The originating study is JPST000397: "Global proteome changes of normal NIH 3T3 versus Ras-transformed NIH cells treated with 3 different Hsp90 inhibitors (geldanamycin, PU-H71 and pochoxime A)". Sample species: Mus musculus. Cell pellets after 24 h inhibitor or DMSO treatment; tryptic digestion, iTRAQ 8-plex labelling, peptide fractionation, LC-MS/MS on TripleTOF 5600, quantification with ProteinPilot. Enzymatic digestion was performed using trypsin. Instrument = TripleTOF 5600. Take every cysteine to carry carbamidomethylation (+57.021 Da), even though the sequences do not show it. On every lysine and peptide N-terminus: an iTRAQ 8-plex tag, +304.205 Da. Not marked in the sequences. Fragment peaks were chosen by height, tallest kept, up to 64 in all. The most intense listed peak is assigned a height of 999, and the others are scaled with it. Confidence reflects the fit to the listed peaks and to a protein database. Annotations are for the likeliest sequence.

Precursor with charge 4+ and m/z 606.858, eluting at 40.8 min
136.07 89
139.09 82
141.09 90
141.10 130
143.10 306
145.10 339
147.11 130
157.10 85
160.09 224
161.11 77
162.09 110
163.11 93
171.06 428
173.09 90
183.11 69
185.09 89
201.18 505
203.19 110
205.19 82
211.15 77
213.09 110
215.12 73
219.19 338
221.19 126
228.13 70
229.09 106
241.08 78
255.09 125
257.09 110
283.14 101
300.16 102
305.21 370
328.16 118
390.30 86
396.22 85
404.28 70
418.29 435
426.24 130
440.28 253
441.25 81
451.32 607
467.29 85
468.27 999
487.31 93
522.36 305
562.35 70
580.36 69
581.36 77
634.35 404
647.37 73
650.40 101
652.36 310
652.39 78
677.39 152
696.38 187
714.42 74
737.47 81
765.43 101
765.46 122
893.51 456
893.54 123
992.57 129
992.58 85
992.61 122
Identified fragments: y1 +K = 451.32, y2 +A = 522.36, y6 = 893.54, y7 +V = 992.61, b1 +Y = 468.27, b3 +PS = 652.36, b4 +L = 765.46, b5 +Q = 893.51, b6 +V = 992.58, b3-H2O = 634.35, a1 = 440.28, int. IGG = 228.13, int. GGN = 229.09, int. GGNV = 328.16, int. PSLQ = 426.24, immonium Y = 136.07, cleaved tag = 305.21
Best candidate: YPSLQVIGGNVVTAAQAK
Reliability: secure, 99%
Mods: only the fixed ones
Theoretical neutral mass: 2423.3998 Da
Matched intensity: 42%
Bond coverage: 9 of 17
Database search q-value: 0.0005
Source protein: Inosine-5'-monophosphate dehydrogenase 2 (Impdh2, P24547)
Precursor neutral mass: 2423.403 Da
Residues the ladder does not order: P2-S3, I7-V11, T13-Q16